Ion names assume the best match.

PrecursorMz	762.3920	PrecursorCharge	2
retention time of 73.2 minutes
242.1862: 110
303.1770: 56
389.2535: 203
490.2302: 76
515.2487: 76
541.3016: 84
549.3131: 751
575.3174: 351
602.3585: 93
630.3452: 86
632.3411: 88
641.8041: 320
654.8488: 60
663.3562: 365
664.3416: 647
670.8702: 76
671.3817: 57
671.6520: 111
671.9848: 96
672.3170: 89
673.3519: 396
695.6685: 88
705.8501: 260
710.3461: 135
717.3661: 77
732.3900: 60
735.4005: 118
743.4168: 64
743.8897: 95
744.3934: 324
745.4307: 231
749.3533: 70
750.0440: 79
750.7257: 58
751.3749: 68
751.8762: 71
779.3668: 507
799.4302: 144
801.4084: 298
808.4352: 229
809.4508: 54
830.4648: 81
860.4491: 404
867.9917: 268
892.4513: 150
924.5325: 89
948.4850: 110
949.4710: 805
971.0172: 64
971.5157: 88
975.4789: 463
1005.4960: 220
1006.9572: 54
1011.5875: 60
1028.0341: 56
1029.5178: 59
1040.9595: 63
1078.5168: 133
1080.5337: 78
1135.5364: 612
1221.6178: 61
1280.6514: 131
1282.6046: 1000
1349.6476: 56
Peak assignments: 1282.6046 is y11, 949.4710 is y8, 549.3131 is y4, 664.3416 is y5, 1135.5364 is y10, 779.3668 is y6, 975.4789 is b9, 860.4491 is b8, 575.3174 is b5, 641.8041 is y11++, 705.8501 is y12++, 745.4307 is b7, 389.2535 is b3, 892.4513 is y7, 1078.5168 is y9, 242.1862 is b2, 632.3411 is b6, 490.2302 is int. DFVQ, 1221.6178 is b11, 303.1770 is y2
Putative peptide: LKFGEGIDDFVQR
ID confidence: 0.99
Mods: none
Monoisotopic mass: 1522.7780 Da
Explained intensity: 59%
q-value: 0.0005

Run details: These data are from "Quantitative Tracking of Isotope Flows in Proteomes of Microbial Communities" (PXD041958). Experimental condition: organism: acid mine drainage microbial community; material: biofilm; time: time point 0; setting: laboratory bioreactor, 40 °C, aerobic. For digestion, trypsin was used. Note that the data were acquired on LTQ Orbitrap Velos with CID fragmentation.